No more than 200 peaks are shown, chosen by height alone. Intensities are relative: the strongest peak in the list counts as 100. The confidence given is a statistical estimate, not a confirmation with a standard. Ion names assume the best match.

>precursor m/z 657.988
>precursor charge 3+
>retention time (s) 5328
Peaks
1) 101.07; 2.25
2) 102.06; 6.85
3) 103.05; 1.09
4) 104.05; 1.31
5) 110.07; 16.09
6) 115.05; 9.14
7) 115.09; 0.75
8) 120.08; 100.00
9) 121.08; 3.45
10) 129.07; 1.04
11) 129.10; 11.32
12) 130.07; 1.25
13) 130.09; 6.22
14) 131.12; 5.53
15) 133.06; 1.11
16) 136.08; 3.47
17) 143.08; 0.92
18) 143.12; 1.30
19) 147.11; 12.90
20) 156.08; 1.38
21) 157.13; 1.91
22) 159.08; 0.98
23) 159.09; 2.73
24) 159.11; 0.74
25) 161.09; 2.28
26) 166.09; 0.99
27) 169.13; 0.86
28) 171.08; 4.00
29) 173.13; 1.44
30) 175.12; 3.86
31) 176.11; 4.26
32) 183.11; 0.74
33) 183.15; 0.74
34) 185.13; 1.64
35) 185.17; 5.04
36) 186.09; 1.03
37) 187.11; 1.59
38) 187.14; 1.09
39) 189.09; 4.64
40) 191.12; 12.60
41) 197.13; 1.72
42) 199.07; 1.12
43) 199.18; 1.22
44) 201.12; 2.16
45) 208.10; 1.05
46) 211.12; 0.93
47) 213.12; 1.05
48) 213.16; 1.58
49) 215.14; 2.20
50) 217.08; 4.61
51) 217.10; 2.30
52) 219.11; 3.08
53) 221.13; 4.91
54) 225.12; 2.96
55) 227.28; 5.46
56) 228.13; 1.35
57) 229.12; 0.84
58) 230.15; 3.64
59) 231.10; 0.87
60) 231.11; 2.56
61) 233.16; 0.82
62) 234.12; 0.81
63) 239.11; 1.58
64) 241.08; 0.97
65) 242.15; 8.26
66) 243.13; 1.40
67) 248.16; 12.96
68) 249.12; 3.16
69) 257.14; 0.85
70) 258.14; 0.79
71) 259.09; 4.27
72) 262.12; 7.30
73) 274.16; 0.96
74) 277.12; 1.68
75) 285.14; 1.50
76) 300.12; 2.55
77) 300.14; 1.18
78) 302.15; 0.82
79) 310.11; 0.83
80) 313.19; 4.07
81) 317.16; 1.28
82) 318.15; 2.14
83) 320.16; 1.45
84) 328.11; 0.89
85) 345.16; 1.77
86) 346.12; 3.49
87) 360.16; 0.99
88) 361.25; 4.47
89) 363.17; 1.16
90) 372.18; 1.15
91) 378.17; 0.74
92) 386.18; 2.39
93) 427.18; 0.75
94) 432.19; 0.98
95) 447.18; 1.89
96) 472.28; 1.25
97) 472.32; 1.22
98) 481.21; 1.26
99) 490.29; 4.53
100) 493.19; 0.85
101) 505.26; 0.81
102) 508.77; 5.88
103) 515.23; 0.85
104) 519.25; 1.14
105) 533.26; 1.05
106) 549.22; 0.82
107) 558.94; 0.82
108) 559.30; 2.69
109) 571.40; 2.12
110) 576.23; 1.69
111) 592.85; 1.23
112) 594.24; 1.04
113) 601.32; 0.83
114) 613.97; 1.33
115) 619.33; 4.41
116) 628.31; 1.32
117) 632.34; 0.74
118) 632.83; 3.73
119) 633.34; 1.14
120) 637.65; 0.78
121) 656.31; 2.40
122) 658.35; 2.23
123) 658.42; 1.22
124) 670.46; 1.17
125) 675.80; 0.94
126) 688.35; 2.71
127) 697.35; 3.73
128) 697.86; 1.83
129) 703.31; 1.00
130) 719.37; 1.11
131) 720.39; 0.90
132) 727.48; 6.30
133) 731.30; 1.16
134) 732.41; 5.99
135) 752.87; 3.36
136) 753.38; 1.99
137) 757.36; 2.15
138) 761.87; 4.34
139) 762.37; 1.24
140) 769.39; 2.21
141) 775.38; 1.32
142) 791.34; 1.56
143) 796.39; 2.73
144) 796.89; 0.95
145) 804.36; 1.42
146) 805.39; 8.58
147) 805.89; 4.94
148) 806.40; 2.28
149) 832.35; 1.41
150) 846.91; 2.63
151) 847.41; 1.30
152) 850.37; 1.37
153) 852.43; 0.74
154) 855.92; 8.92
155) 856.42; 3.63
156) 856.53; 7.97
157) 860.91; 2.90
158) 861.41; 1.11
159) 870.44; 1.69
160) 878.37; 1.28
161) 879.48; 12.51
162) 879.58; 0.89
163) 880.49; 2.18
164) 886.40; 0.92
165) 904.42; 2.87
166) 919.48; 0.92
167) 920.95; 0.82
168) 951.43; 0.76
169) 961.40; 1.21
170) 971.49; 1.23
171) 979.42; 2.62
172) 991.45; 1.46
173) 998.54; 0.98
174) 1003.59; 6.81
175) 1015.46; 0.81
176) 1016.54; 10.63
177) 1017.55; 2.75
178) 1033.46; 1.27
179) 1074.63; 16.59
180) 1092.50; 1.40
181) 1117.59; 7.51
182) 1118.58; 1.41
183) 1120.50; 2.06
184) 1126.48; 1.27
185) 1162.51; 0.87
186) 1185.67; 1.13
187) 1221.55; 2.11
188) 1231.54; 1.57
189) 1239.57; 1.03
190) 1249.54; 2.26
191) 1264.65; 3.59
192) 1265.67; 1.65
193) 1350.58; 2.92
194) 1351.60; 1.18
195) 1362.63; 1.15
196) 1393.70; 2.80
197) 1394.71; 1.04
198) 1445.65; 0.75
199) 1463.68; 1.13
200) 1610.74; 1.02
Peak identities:
  147.11 y_1
  248.16 y_2
  361.25 y_3
  490.29 y_4
  619.33 y_5
  732.41 y_6
  879.48 y_7
  1016.54 y_8
  508.77 y_8++
  1117.59 y_9
  559.30 y_9++
  1264.65 y_10
  632.83 y_10++
  1393.70 y_11
  697.35 y_11++
  761.87 y_12++
  805.39 y_13++
  855.92 y_14++
  115.05 b_1
  262.12 b_2
  363.17 b_3
  129.10 y_1-H2O
  130.09 y_1-NH3
  230.15 y_2-H2O
  472.28 y_4-H2O
  601.32 y_5-H2O
  998.54 y_8-H2O
  688.35 y_11-H2O++
  752.87 y_12-H2O++
  796.39 y_13-H2O++
  846.91 y_14-H2O++
  345.16 b_3-H2O
  432.19 b_4-H2O
  234.12 a_2
  161.09 int TS-CO
  171.08 int TS-H2O
  187.14 int LT-CO
  189.09 int TS
  197.13 int LT-H2O
  199.07 int SE-H2O
  211.12 int TH-CO
  215.14 int LT
  217.08 int SE
  221.13 int FT-CO
  225.12 int LE-H2O
  231.10 int EE-CO
  231.11 int FT-H2O
  239.11 int TH
  241.08 int EE-H2O
  243.13 int LE
  249.12 int FT
  257.14 int HF-CO
  259.09 int EE
  277.12 int EF
  285.14 int HF
  328.11 int SEE-H2O
  346.12 int SEE
  360.16 int EFT-H2O
  372.18 int LEE
  378.17 int EFT
  386.18 int FTH
  447.18 int TSEE
  493.19 int SEEF
  515.23 int EFTH
  519.25 int FLEE
  102.06 immonium E
  110.07 immonium H
  120.08 immonium F
  121.08 immonium F 13C
  633.34 y_10++ 13C
  697.86 y_11++ 13C
  753.38 y_12-H2O++ 13C
  762.37 y_12++ 13C
  796.89 y_13-H2O++ 13C
  805.89 y_13++ 13C
  806.40 y_13++ 13C2
  847.41 y_14-H2O++ 13C
  856.42 y_14++ 13C
  880.49 y_7 13C
  1017.55 y_8 13C
  1118.58 y_9 13C
  1265.67 y_10 13C
  1394.71 y_11 13C
Candidate sequences:
1. [Carbamyl]-AFTSEEFTHFLEELTK, probability 85%
PTMs: carbamylation on the N-terminus; Formula: C90H130N20O30; Calculated monoisotopic mass: 1970.9262 Da; Intensity explained: 63%; Cleavages seen: 15 of 15; Measured neutral mass: 1970.942 Da

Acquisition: Proteins were proteolysed with trypsin. Fragmentation technique: HCD.